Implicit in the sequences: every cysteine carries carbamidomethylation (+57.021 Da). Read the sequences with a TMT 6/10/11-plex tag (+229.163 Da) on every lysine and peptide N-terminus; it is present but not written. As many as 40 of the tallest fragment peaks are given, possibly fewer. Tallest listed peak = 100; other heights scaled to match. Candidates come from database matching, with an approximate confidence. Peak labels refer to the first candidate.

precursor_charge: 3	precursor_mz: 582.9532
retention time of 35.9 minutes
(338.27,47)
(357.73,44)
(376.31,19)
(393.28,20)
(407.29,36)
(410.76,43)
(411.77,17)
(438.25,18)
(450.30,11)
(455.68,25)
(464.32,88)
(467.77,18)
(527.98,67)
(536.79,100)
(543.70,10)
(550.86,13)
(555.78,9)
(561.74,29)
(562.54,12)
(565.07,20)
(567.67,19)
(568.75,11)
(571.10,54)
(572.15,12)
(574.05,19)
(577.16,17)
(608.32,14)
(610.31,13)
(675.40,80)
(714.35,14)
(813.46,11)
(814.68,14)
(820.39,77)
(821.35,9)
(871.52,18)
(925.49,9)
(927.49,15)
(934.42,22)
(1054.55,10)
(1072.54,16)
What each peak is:
- b6++, 464.32
- y7+, 820.39
- b4++, 357.73
- y7++, 410.76
- b5++, 407.29
- y8+, 934.42
- b2+, 438.25
- y8++, 467.77
- precursor-H2O+++, 577.16
- b6+, 927.49
- b4+, 714.35
- y5+, 608.32
- b5+, 813.46
- y7+ isotope, 821.35
Potential peptides:
* AHFEVNPDCSVSR (85%)
Modifications: only the fixed ones
Calculated monoisotopic mass: 1745.8358 Da
Error: +1.1 ppm
Matched intensity: 39%
Cleavages seen: 5 of 12
Protein: AT-rich interactive domain-containing protein 2 (ARID2, Q68CP9)
Residues: 530-542
Specificity: one end was not made by the enzyme

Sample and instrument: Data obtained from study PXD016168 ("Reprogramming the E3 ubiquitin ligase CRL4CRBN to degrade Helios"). Taxonomy: Homo sapiens. Experimental condition: run type: fraction series; strain: Jurkat; material: cells; health: T-cell acute lymphoblastic leukemia cell line; time: 4 hours; tmt channels: vehicle (DMSO) x3, ALV1 1 µM, ALV2 1 µM; fraction: 7. Proteolytic enzyme: trypsin. Data were collected with CID fragmentation on Orbitrap Fusion Lumos. Fragments were measured at unit resolution, so match them within 0.5 m/z.